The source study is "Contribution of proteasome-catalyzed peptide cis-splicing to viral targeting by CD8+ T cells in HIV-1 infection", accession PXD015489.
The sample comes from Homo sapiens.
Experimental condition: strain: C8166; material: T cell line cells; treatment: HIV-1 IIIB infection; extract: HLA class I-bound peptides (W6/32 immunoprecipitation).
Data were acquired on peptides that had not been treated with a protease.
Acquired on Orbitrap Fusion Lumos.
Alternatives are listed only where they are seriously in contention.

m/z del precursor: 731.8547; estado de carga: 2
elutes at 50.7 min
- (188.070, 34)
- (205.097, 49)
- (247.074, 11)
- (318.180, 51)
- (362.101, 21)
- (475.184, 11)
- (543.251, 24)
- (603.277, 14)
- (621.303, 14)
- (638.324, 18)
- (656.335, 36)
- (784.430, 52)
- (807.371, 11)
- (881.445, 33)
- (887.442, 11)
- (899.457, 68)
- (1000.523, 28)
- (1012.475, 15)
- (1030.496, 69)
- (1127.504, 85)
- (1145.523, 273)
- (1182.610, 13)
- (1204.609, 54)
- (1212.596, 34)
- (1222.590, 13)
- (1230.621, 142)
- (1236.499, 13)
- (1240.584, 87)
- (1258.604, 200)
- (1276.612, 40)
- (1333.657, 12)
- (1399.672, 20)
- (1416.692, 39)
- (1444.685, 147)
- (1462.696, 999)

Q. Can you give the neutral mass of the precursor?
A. 1461.695 Da, where the mass equals 2 times (m/z − 1.00728).

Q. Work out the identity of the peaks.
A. {"y1 +W": 205.097, "y2 +L": 318.180, "y6": 807.371, "y9 +QRI": 1204.609, "y10 +E": 1333.657, "b4": 543.251, "b5 +I": 656.335, "b6 +K": 784.430, "b7 +D": 899.457, "b8 +M": 1030.496, "b9 +D": 1145.523, "b10 +L": 1258.604, "b5-H2O": 638.324, "b7-H2O": 881.445, "b9-H2O": 1127.504, "prec": 1462.696, "DM internal": 247.074, "DMD internal": 362.101, "DMDL internal": 475.184}

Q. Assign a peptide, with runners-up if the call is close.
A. EEQRIKDMDLW
How sure: near certain, 99%

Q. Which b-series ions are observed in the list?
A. b4, b5, b6, b7, b8, b9 and b10.

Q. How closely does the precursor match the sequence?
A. The m/z should be 731.8534 in theory, so the error is +1.8 ppm.

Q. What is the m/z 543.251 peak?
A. The peak at m/z 543.251 is b4: the first 4 residues (EEQR), charge 1+.